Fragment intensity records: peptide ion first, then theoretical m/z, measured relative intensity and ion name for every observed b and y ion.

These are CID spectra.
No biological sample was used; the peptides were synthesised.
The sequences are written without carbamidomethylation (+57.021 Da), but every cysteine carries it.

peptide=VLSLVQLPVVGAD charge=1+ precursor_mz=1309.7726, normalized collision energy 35
  512.34 / 30 "b5"
  557.29 / 400 "y6"
  640.40 / 100 "b6"
  670.38 / 170 "y7"
  753.49 / 659 "b7"
  798.44 / 100 "y8"
  850.54 / 40 "b8"
  897.50 / 50 "y9"
  949.61 / 360 "b9"
  1010.59 / 20 "y10"
  1048.68 / 999 "b10"
  1097.62 / 50 "y11"
  1105.70 / 230 "b11"
  1176.74 / 539 "b12"

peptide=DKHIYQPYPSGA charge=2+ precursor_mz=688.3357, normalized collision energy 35
  234.11 / 30 "y3"
  244.13 / 60 "b2"
  331.16 / 729 "y4"
  381.19 / 20 "b3"
  494.22 / 340 "y5"
  523.26 / 50 "b8^2+"
  571.79 / 90 "b9^2+"
  591.28 / 869 "y6"
  615.30 / 210 "b10^2+"
  630.82 / 230 "y11^2+"
  643.81 / 190 "b11^2+"
  657.34 / 559 "b5"
  719.34 / 340 "y7"
  785.39 / 829 "b6"
  882.40 / 330 "y8"
  995.48 / 40 "y9"
  1045.51 / 999 "b8"
  1132.54 / 140 "y10"

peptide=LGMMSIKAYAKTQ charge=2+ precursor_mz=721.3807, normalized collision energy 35
  248.12 / 150 "y2"
  302.15 / 70 "b3"
  376.22 / 90 "y3"
  405.23 / 10 "y7^2+"
  433.19 / 20 "b4"
  447.26 / 150 "y4"
  498.26 / 10 "b9^2+"
  505.29 / 40 "y9^2+"
  520.23 / 70 "b5"
  533.77 / 20 "b10^2+"
  570.81 / 140 "y10^2+"
  597.82 / 90 "b11^2+"
  610.32 / 180 "y5"
  633.31 / 100 "b6"
  636.33 / 140 "y11^2+"
  648.35 / 999 "b12^2+"
  664.84 / 140 "y12^2+"
  681.36 / 360 "y6"
  761.40 / 80 "b7"
  809.45 / 430 "y7"
  832.44 / 200 "b8"
  922.54 / 130 "y8"
  995.51 / 310 "b9"
  1009.57 / 210 "y9"
  1066.54 / 400 "b10"
  1140.61 / 60 "y10"
  1194.64 / 529 "b11"
  1295.69 / 120 "b12"

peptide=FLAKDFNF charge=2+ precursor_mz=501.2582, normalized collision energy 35
  166.09 / 110 "y1"
  261.16 / 400 "b2"
  280.13 / 30 "y2"
  332.20 / 50 "b3"
  371.18 / 20 "y6^2+"
  418.72 / 120 "b7^2+"
  427.20 / 70 "y3"
  460.29 / 40 "b4"
  542.22 / 10 "y4"
  575.32 / 20 "b5"
  670.32 / 70 "y5"
  722.39 / 70 "b6"
  741.36 / 999 "y6"
  836.43 / 280 "b7"
  854.44 / 30 "y7"

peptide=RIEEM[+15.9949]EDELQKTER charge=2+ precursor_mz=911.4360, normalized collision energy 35
  270.19 / 20 "b2"
  399.24 / 100 "b3"
  405.21 / 50 "y3"
  452.25 / 20 "y7^2+"
  528.28 / 250 "b4"
  533.30 / 50 "y4"
  574.28 / 10 "y9^2+"
  647.80 / 10 "y10^2+"
  661.36 / 50 "y5"
  675.31 / 20 "b5"
  709.34 / 10 "b11^2+"
  712.32 / 10 "y11^2+"
  759.86 / 20 "b12^2+"
  774.45 / 260 "y6"
  804.36 / 100 "b6"
  824.38 / 20 "b13^2+"
  833.39 / 50 "y13^2+"
  903.49 / 999 "y7"
  919.38 / 190 "b7"
  1018.52 / 230 "y8"
  1048.43 / 140 "b8"
  1147.56 / 20 "y9"
  1161.51 / 20 "b9"
  1289.57 / 100 "b10"
  1294.59 / 140 "y10"
  1417.66 / 50 "b11"
  1423.64 / 60 "y11"
  1518.71 / 20 "b12"
  1552.68 / 20 "y12"
  1647.75 / 120 "b13"
  1665.76 / 30 "y13"

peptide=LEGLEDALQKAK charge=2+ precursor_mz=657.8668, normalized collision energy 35
  218.15 / 120 "y2"
  300.16 / 10 "b3"
  329.72 / 200 "y6^2+"
  346.24 / 539 "y3"
  387.23 / 20 "y7^2+"
  413.24 / 30 "b4"
  451.75 / 30 "y8^2+"
  474.30 / 999 "y4"
  508.29 / 20 "y9^2+"
  536.80 / 50 "y10^2+"
  542.28 / 20 "b5"
  549.30 / 20 "b10^2+"
  584.81 / 30 "b11^2+"
  587.39 / 939 "y5"
  601.32 / 50 "y11^2+"
  728.35 / 480 "b7"
  773.45 / 10 "y7"
  841.43 / 769 "b8"
  969.49 / 470 "b9"
  1097.58 / 250 "b10"
  1168.62 / 340 "b11"

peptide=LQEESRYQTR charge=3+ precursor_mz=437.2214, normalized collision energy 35
  242.15 / 100 "b2"
  371.19 / 10 "b3"
  405.71 / 90 "y6^2+"
  470.24 / 80 "y7^2+"
  534.76 / 999 "y8^2+"
  598.79 / 120 "y9^2+"

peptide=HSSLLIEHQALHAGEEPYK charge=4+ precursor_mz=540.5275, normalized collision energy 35
  225.10 / 100 "b2"
  269.65 / 20 "b5^2+"
  310.18 / 40 "y2"
  312.13 / 30 "b3"
  326.19 / 40 "b6^2+"
  372.86 / 10 "b10^3+"
  390.72 / 20 "b7^2+"
  397.19 / 120 "y7^2+"
  407.23 / 450 "y3"
  414.88 / 30 "y11^3+"
  425.21 / 100 "b4"
  456.25 / 969 "b12^3+"
  459.25 / 180 "b8^2+"
  460.56 / 599 "y12^3+"
  465.72 / 300 "y8^2+"
  479.92 / 340 "b13^3+"
  498.93 / 170 "b14^3+"
  503.58 / 240 "y13^3+"
  522.26 / 340 "y9^2+"
  523.27 / 270 "b9^2+"
  536.27 / 30 "y4"
  557.78 / 150 "y10^2+"
  558.79 / 410 "b10^2+"
  578.97 / 380 "y15^3+"
  584.96 / 619 "b16^3+"
  615.34 / 589 "b11^2+"
  616.66 / 210 "y16^3+"
  617.31 / 669 "b17^3+"
  621.81 / 190 "y11^2+"
  645.67 / 380 "y17^3+"
  651.38 / 230 "b6"
  665.31 / 170 "y5"
  671.67 / 150 "b18^3+"
  674.68 / 999 "y18^3+"
  683.86 / 230 "b12^2+"
  690.34 / 879 "y12^2+"
  719.38 / 40 "b13^2+"
  722.34 / 639 "y6"
  747.89 / 30 "b14^2+"
  754.86 / 539 "y13^2+"
  780.43 / 210 "b7"
  793.37 / 739 "y7"
  811.40 / 340 "y14^2+"
  812.42 / 100 "b15^2+"
  867.94 / 170 "y15^2+"
  876.94 / 140 "b16^2+"
  917.48 / 20 "b8"
  924.49 / 30 "y16^2+"
  925.46 / 40 "b17^2+"
  930.43 / 80 "y8"
  1043.52 / 20 "y9"
  1114.55 / 30 "y10"
  1116.58 / 20 "b10"
  1229.66 / 20 "b11"

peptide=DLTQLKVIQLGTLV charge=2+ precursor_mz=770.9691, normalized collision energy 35
  231.17 / 34 "y2"
  389.24 / 138 "y4"
  502.32 / 379 "y5"
  571.31 / 172 "b5"
  576.85 / 172 "b10^2+"
  605.36 / 103 "b11^2+"
  606.39 / 34 "y11^2+"
  630.38 / 517 "y6"
  655.89 / 999 "b12^2+"
  699.40 / 103 "b6"
  712.43 / 861 "b13^2+"
  713.46 / 69 "y13^2+"
  743.47 / 138 "y7"
  798.47 / 172 "b7"
  842.53 / 69 "y8"
  911.56 / 827 "b8"
  970.63 / 207 "y9"
  1039.61 / 827 "b9"
  1083.71 / 69 "y10"
  1152.70 / 655 "b10"
  1209.72 / 103 "b11"
  1310.77 / 207 "b12"

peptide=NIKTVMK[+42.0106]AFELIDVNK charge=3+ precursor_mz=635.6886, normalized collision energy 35
  228.13 / 30 "b2"
  229.14 / 20 "b4^2+"
  261.16 / 50 "y2"
  294.67 / 10 "y5^2+"
  344.20 / 10 "b6^2+"
  360.22 / 50 "y3"
  415.73 / 60 "y7^2+"
  429.25 / 80 "b7^2+"
  457.28 / 40 "b4"
  464.77 / 130 "b8^2+"
  475.25 / 150 "y4"
  489.27 / 120 "y8^2+"
  538.30 / 140 "b9^2+"
  556.35 / 40 "b5"
  588.34 / 160 "y5"
  602.82 / 270 "b10^2+"
  609.84 / 160 "y10^2+"
  659.37 / 230 "b11^2+"
  675.36 / 30 "y11^2+"
  687.39 / 30 "b6"
  701.42 / 180 "y6"
  715.91 / 200 "b12^2+"
  724.89 / 30 "y12^2+"
  773.42 / 290 "b13^2+"
  775.42 / 20 "y13^2+"
  822.96 / 180 "b14^2+"
  830.46 / 999 "y7"
  839.47 / 110 "y14^2+"
  857.49 / 70 "b7"
  879.98 / 120 "b15^2+"
  928.53 / 80 "b8"
  977.53 / 80 "y8"
  1048.57 / 10 "y9"
  1075.60 / 20 "b9"